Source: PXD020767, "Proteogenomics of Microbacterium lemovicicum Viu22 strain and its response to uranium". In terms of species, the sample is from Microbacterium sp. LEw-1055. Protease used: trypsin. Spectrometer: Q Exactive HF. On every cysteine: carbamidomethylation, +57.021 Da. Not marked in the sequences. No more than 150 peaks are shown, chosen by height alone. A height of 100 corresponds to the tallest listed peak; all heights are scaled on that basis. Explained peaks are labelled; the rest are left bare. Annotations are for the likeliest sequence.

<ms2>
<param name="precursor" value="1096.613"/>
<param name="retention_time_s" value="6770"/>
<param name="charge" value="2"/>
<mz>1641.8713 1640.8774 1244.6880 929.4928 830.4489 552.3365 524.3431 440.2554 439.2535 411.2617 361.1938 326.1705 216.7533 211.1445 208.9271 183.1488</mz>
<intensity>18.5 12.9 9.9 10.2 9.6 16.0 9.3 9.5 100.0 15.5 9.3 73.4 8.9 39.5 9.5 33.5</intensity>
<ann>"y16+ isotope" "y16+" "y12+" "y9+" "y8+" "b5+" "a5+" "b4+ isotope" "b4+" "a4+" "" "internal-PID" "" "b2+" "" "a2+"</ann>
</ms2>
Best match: LPIDIPAEVTITVDGQAVNVK (0.90)
Calculated mass: 2191.2100 Da
Cleavages seen: 6 of 20
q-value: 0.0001
Observed mass: 2191.211 Da
Order taken from the database: L1-P2, I3-D4, P6-V9, T10-T12, D14-K21